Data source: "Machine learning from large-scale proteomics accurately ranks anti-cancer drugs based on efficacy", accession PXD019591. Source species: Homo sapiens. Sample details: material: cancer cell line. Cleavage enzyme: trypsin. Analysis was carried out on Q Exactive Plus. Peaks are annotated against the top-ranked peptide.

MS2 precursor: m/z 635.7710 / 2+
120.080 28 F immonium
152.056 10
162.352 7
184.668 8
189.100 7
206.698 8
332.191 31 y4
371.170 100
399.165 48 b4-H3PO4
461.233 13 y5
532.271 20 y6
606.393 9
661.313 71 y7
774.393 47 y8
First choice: [-17.0265]-QAS[+79.9663]FLEAEGGAK
Confidence: good
Mods: cyclisation to pyroglutamate on the N-terminus and phosphorylation on S3; Monoisotopic mass: 1269.5278 Da; Error: -0.3 ppm; Share of listed intensity explained: 64%; Cleavages seen: 5 of 11; Protein match: Ras and Rab interactor 2 (RIN2, Q8WYP3); Position in protein: 364-375; Observed mass: 1269.527 Da